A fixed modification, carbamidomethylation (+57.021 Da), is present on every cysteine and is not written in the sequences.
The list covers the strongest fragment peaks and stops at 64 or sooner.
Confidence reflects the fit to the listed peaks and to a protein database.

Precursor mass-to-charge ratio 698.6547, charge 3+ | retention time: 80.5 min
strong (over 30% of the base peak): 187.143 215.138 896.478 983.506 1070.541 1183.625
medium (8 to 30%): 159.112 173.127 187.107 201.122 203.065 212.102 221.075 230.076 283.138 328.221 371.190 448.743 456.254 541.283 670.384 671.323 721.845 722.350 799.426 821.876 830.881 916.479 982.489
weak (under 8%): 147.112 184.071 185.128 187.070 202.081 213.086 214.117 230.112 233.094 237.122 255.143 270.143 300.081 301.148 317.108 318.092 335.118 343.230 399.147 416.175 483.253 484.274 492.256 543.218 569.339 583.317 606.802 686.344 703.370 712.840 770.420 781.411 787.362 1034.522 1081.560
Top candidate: KKQEGDLPNAMETMSVNDS
Probability: 99%
Modified residues: none | Monoisotopic mass: 2092.9405 Da | Precursor mass error: +0.8 ppm | Intensity explained: 34% | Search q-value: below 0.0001 | Protein's organism: Sparus aurata | Order not fixed by the main ion series: K1-D6, N9-A10, D18-S19
Marked peaks: y2-H2O (203.07), y2 (221.08), int. PNA (283.14), int. SVN (301.15), y3-H2O (317.11), y3-NH3 (318.09), y3 (335.12), y4-H2O (416.18), b8^2 (448.74), b10^2 (541.28), int. PNAME (543.22), b11^2 (606.80), b12^2 (671.32), b6 (686.34), b13-H2O^2 (712.84), b13^2 (721.85), b13^2+i (722.35), b7-H2O (781.41), b14^2 (787.36), b7 (799.43), b15-H2O^2 (821.88), b15^2 (830.88), b8 (896.48), b10 (1081.56)

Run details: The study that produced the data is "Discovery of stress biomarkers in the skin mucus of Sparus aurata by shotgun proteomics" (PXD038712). The sample derives from Sparus aurata. Conditions of this sample: material: skin mucus; treatment: hypoxia. Protease: trypsin. Run on Q Exactive.